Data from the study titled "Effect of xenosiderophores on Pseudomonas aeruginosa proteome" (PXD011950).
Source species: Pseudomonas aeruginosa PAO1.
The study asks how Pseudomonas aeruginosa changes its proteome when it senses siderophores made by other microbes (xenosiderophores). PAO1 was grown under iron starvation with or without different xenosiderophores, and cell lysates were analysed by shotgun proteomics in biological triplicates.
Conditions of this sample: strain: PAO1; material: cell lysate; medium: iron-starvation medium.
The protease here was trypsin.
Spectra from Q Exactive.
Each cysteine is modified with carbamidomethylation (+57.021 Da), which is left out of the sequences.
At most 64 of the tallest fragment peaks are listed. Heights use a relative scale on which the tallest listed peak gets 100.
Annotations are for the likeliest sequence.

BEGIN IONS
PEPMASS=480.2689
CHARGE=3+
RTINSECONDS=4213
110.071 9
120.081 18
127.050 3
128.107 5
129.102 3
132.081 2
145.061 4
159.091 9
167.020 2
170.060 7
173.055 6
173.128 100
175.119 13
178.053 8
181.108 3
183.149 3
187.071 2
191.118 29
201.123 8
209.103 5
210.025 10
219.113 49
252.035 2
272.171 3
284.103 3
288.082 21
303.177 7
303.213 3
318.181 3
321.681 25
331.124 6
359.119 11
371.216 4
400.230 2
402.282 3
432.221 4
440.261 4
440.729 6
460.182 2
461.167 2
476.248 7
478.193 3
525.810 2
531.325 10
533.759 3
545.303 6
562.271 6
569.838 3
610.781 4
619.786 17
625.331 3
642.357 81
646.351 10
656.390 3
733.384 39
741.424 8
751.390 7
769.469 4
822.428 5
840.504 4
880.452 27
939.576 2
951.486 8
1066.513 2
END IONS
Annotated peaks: 175.119 = y1, 159.091 = immonium W, 840.504 = y7, 769.469 = y6, 656.390 = y5, 272.171 = y2, 569.838 = y10(2+), 284.103 = b2-NH3, 939.576 = y8, 400.230 = y3, 525.810 = y9-NH3(2+)
Proposed peptide: WNAQVALQKQPR
Estimated probability: 0.90
Molecular formula: C64H103N21O17 | Theoretical neutral mass: 1437.7841 Da | Precursor mass error: +0.5 ppm | Bond coverage: 8 of 11 | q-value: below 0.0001 | From protein: Small ribosomal subunit protein uS14 (rpsN, Q9HWE8) | Location: 42-53 | Order not fixed by the main ion series: W1-N2, A3-Q4, Q8-K9